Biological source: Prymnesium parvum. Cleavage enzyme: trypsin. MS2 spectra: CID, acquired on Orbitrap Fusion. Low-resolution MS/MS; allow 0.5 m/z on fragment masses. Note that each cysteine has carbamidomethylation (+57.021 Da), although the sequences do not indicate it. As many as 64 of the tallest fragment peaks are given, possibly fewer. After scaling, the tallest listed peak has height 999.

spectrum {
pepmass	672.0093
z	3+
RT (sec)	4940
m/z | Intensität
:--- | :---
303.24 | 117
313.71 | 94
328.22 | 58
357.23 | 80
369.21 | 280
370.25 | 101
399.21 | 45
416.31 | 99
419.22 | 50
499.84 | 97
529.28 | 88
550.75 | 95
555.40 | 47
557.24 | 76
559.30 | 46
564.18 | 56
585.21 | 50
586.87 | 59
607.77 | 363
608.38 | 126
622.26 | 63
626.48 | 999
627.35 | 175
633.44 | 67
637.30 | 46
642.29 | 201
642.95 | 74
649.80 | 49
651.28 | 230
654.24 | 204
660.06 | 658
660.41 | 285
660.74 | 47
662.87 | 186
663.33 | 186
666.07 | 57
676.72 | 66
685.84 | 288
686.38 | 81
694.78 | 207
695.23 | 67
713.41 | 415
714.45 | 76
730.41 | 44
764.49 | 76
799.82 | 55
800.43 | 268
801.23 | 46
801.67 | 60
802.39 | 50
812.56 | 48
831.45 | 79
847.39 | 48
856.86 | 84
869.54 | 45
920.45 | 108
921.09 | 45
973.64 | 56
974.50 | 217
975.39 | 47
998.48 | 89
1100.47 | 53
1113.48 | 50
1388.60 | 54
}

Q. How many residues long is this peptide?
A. The peptide has 18 residues.

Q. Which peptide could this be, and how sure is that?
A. SVFHPSTLEDTSSPLLQR - high

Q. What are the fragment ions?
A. y2 (303.24) | y5^2 (313.71) | b6^2 (328.22) | y6^2 (357.23) | y3-NH3 (399.21) | y3 (416.31) | b9^2 or y9-H2O^2 (499.84) | y4 (529.28) | b10^2 (557.24) | b11^2 (607.77) | y5 (626.48) | b6-H2O (637.30) | b12-H2O^2 (642.29) | b12^2 (651.28) | b13-H2O^2 (685.84) | b13^2 (694.78) | y6 (713.41) | y6 iso1 (714.45) | b15^2 (799.82) | y7 (800.43) | y7 iso1 (801.23) | b16-H2O^2 (847.39) | b16^2 (856.86) | b8 (869.54) | b17^2 (920.45) | b9 (998.48) | b10 (1113.48) | b13 (1388.60)

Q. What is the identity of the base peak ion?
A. Peak at m/z 626.48, assigned y5: the last 5 residues (PLLQR), charge 1+.